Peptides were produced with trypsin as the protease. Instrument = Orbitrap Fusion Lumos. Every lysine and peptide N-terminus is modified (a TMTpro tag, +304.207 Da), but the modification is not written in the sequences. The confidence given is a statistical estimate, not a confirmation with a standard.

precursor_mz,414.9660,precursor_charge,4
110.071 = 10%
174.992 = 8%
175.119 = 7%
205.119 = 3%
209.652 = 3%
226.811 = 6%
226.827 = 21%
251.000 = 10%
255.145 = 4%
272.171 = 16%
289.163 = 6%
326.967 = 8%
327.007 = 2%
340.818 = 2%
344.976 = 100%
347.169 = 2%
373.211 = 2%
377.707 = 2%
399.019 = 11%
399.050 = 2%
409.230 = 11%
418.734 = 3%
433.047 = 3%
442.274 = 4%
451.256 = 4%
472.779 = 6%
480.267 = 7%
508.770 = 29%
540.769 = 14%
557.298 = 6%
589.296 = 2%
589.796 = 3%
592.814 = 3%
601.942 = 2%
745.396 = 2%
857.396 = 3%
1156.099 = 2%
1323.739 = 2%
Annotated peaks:
- 110.071: imm H
- 175.119: y1
- 205.119: y3 2+
- 255.145: y2-NH3
- 272.171: y2
- 289.163: y5 2+
- 409.230: y3
- 418.734: b4 2+
- 480.267: y4
- 540.769: b6 2+
- 589.296: b7 2+
- 589.796: b7 2+ isotope
Shortlist:
- RM[Oxidation]VEEDPAHPR, 99%
Modified residues: oxidation on M2 | Chemical formula: C63[13C]7H114N20[15N]2O22S | Calculated mass: 1655.8374 Da | Error: -1.5 ppm | Share of listed intensity explained: 26% | Bonds covered: 6 of 10 | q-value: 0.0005